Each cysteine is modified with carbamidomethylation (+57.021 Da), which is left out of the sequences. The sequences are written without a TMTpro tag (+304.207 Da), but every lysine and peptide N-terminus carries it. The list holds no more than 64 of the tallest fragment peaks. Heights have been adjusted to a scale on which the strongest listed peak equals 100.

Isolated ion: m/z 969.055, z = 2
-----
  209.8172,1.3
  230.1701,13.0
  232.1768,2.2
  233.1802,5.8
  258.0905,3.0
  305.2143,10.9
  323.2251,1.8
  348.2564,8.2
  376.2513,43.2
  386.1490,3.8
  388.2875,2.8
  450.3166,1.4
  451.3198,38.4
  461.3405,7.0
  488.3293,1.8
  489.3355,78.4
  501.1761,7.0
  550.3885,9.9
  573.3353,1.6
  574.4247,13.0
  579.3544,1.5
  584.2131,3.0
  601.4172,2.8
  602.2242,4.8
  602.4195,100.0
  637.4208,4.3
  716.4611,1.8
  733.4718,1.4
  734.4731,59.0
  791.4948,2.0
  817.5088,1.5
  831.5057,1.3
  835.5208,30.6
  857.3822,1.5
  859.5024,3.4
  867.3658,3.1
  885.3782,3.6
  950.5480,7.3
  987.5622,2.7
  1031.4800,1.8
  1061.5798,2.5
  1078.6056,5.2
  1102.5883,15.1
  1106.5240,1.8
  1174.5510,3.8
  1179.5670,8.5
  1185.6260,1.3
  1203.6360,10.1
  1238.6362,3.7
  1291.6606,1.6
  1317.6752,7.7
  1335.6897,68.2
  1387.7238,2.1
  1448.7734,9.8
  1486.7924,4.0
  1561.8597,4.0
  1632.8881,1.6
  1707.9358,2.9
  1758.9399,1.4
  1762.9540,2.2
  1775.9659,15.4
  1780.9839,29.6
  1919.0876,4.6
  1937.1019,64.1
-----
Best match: ALLPCQDTPSVK
Confidence in the match: 99%
PTMs: only the fixed ones
Monoisotopic mass: 1936.0949 Da
Cleavages seen: 11 of 11
Taxon: Python bivittatus
Peak annotations:
  602.42 b3
  489.34 b2
  1335.69 y9
  1937.10 p
  734.47 y4
  376.25 b1
  451.32 y1
  835.52 y5
  1102.59 b7
  574.42 a3
  305.21 cleaved tag
  1203.64 b8
  550.39 y2
  1448.77 y10
  348.26 a1
  1317.68 y9-H2O
  950.55 y6
  461.34 a2
  501.18 PCQD internal
  1078.61 y7
  602.22 PCQDT internal
  637.42 y3
  1561.86 y11
  1486.79 b11
  386.15 PCQ internal
  1238.64 y8
  859.50 b5
  258.09 PC internal
  987.56 b6
  1061.58 y7-NH3
  1387.72 b10
  716.46 y4-H2O
  817.51 y5-H2O
  1185.63 b8-H2O
  831.51 a5

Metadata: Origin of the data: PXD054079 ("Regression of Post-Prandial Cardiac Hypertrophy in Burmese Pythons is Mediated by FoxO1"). The analysed material came from Python bivittatus. Sample conditions: material: heart ventricle tissue; mixed: pooled feeding timepoints (TMT multiplex). The digestion used trypsin. Analysis was carried out on Q Exactive HF-X. The peak lists were processed by MaxQuant, which moves fragments of known charge to their 1+ m/z.